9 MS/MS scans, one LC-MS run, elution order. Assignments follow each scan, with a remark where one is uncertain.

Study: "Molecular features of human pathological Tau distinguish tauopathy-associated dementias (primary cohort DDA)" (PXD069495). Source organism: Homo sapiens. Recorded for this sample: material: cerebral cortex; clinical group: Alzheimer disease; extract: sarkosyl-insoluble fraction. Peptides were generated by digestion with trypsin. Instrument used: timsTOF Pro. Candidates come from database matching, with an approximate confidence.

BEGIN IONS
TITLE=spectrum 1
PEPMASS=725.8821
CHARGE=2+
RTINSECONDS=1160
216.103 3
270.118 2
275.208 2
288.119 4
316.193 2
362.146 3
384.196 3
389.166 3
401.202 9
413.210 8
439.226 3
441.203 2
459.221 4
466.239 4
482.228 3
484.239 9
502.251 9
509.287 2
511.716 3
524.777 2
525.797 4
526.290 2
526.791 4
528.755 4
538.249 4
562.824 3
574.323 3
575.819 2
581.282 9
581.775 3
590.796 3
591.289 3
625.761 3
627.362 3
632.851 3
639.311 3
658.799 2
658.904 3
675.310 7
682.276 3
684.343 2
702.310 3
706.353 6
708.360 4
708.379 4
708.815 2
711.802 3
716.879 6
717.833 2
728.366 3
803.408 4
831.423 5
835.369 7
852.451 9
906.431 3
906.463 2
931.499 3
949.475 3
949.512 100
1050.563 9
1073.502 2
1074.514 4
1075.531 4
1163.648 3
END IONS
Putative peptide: ADTLTPPEVDHKK [secure, 99%]
Explained peaks: 275.21 (y2); 852.45 (y7); 949.51 (y8); 1050.56 (y9); 1163.65 (y10); 632.85 (y11^2); 288.12 (b3); 401.20 (b4); 502.25 (b5); 509.29 (y4-18); 931.50 (y8-18); 484.24 (b5-18); 581.28 (b6-18); 906.46 (b9-18); 716.88 (precursor-18^2); 538.25 (int PPEVD); 675.31 (int PPEVDH); 706.35 (int PEVDHK)

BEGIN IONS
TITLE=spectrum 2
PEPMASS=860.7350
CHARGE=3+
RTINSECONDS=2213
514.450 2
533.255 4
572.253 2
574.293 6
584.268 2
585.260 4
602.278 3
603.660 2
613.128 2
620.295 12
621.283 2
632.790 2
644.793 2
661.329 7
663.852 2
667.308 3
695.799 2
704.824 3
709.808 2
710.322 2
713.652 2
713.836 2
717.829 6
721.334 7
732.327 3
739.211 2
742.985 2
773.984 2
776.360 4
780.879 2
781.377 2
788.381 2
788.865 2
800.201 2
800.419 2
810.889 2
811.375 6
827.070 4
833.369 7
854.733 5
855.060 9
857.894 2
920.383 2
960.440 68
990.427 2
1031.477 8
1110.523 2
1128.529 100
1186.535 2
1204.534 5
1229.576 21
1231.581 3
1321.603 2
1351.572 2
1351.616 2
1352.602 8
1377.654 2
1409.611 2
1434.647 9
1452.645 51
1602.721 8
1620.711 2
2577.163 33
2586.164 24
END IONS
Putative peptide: SKETSSPGTDDVFTPAPSDSPSSQR [probable, 90%]
Explained peaks: 574.29 (y5); 661.33 (y6); 776.36 (y7); 960.44 (y9); 1031.48 (y10); 1128.53 (y11); 1229.58 (y12); 533.26 (b5); 620.30 (b6); 990.43 (b10); 1204.53 (b12); 1351.62 (b13); 1452.65 (b14); 1620.71 (b16); 1110.52 (y11-18); 602.28 (b6-18); 1186.54 (b12-18); 667.31 (b13-18^2); 1434.65 (b14-18); 717.83 (b14-18^2); 1602.72 (b16-18); 854.73 (precursor-18^3); 855.06 (precursor-17^3)

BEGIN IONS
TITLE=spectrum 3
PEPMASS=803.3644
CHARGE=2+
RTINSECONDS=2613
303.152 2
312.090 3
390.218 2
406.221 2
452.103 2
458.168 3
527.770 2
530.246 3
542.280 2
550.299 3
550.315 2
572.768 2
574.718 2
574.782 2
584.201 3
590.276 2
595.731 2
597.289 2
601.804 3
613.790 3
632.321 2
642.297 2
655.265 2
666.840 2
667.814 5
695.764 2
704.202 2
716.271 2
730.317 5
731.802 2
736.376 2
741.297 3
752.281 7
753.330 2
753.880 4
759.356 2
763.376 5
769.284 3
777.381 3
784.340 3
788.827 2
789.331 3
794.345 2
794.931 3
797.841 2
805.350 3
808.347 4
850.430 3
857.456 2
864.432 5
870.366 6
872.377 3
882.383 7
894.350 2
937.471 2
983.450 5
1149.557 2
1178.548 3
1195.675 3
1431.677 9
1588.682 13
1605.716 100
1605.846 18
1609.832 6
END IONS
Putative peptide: C[+71.0371]PGESSHIC[+71.0371]DFIR [probable, 90%]
Explained peaks: 550.30 (y4); 574.78 (y9^2); 667.81 (y11^2); 1431.68 (y12); 458.17 (b4); 882.38 (b8); 1605.72 (precursor)

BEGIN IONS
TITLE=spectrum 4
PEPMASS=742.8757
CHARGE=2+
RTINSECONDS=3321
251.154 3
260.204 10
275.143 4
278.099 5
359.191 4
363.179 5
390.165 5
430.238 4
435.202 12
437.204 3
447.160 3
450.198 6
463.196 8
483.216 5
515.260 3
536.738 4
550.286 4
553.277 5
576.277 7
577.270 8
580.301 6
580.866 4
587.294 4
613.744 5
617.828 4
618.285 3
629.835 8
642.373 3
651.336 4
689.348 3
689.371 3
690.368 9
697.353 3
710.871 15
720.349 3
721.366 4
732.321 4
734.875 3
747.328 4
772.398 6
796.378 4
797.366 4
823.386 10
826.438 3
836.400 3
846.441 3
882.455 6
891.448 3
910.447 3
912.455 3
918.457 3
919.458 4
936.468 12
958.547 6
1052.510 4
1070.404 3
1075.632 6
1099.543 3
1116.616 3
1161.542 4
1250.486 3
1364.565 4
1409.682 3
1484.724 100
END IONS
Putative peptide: [-17.0265]-QDVHLLM[+15.9949]TNC[+71.0371]IK [probable, 90%]
Explained peaks: 796.38 (y6); 580.30 (y9^2); 629.84 (y10^2); 463.20 (b4); 576.28 (b5); 689.37 (b6); 836.40 (b7); 891.45 (y7-18); 958.55 (y8-64); 772.40 (b7-64); 1161.54 (b10-64); 435.20 (a4); 710.87 (precursor-64^2); 1484.72 (precursor)

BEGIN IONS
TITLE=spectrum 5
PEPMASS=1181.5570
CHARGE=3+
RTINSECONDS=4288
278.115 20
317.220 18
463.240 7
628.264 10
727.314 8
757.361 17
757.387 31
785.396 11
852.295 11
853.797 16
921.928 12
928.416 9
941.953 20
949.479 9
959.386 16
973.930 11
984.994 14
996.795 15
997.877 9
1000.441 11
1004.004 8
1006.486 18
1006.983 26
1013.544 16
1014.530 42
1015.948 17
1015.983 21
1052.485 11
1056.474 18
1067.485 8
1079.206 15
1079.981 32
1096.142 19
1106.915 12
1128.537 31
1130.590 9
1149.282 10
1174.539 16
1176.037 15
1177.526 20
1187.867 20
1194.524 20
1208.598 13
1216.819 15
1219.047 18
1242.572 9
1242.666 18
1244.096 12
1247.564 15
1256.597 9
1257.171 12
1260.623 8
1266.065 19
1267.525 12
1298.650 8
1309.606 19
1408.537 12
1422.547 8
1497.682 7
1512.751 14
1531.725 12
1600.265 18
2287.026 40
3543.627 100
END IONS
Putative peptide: EVDPSTGELQSLQM[+15.9949]PESEGPSSLDPSQEGPTGLK [probable, 90%]
Explained peaks: 317.22 (y3); 1013.54 (y10); 1128.54 (y11); 1512.75 (y15); 785.40 (y16^2); 1006.49 (y20^2); 1079.98 (y21^2); 2287.03 (y22); 1244.10 (y24^2); 1600.27 (y31^2); 928.42 (b9); 1056.47 (b10); 1256.60 (b12); 1531.73 (b14); 1006.98 (y20^2+i)

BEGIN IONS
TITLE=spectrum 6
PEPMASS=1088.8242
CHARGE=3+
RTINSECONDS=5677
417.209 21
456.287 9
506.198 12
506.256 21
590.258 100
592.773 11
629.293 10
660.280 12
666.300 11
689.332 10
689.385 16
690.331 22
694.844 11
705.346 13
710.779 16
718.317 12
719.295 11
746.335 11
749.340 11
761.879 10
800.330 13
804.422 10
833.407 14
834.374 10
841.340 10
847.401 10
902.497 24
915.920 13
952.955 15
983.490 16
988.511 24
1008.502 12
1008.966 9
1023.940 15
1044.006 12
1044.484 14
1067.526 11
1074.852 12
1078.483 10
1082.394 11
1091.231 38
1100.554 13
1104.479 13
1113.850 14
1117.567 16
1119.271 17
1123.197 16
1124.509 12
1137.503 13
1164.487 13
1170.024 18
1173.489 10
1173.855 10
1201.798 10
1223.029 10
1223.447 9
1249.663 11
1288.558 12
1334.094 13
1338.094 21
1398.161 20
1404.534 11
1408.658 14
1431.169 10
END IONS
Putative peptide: NYDGDVQSDSVAQGYGSLGMMTSVLVC[+71.0371]PDGK [uncertain, 60%]
Explained peaks: 590.26 (y5); 689.33 (y6); 988.51 (y9); 1408.66 (y13); 833.41 (y16^2)

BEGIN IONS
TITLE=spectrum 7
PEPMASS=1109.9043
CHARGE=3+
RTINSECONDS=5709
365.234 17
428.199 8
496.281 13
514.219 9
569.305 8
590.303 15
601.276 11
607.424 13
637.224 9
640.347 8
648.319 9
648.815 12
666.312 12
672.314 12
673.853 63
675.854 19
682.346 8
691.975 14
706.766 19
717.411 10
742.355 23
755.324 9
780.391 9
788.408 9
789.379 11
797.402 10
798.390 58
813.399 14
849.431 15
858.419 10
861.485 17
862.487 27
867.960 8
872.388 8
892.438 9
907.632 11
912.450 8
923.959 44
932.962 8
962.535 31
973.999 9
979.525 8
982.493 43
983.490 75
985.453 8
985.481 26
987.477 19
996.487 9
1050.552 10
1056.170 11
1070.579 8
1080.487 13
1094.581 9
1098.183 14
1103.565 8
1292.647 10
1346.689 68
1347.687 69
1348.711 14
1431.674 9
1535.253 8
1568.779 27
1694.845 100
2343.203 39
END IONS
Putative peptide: C[+71.0371]GQQLAIEAPVDADLVSTVPESATPAALAYAGK [uncertain, 60%]
Explained peaks: 861.49 (y9); 962.54 (y10); 1346.69 (y14); 673.85 (y14^2); 2343.20 (y24); 601.28 (b5); 672.31 (b6); 985.48 (b9); 1694.85 (b16); 1103.57 (y12-17); 1347.69 (y14+i)

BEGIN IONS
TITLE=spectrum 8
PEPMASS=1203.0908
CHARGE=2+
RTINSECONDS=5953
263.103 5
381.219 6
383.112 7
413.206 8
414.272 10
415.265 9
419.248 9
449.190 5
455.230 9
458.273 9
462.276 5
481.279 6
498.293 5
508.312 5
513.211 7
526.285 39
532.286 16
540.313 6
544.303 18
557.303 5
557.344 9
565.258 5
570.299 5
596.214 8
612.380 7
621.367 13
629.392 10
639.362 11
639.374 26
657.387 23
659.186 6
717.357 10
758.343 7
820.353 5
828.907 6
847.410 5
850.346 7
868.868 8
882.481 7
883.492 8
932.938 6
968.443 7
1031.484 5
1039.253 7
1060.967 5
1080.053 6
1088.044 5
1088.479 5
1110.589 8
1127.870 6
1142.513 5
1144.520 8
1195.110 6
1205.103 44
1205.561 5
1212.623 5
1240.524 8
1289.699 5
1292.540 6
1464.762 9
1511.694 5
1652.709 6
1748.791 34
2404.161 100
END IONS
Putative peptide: ETVTILPGASFFSSDESFAMIR [probable, 90%]
Explained peaks: 419.25 (y3); 968.44 (y8); 1142.51 (y10); 1748.79 (y16); 1088.04 (y20^2); 544.30 (b5); 657.39 (b6); 882.48 (b9); 413.21 (b4-18); 526.29 (b5-18); 639.37 (b6-18); 883.49 (b9+i)

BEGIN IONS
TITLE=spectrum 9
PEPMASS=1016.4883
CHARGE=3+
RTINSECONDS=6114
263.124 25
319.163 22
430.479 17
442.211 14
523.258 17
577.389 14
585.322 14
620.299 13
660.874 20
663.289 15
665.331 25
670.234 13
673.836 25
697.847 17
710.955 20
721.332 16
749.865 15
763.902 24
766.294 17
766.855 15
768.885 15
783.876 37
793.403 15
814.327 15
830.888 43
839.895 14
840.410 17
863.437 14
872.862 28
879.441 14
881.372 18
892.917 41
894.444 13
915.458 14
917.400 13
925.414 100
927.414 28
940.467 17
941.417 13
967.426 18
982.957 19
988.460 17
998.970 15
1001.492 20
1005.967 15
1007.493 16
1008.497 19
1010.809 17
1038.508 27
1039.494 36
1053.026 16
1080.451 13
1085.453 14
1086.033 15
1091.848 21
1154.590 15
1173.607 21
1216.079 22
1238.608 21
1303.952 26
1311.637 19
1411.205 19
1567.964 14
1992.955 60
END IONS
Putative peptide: GVFHGIENFINEASYMSILGM[+15.9949]TPGFGDK [probable, 90%]
Explained peaks: 319.16 (y3); 523.26 (y5); 620.30 (y6); 925.41 (y9); 1038.51 (y10); 1238.61 (y12); 766.86 (y14^2); 967.43 (y18^2); 1001.49 (b9); 839.90 (b15^2); 749.87 (b14-17^2); 830.89 (b15-18^2); 1992.96 (b18-17); 1053.03 (b19-18^2); 1010.81 (precursor-17^3)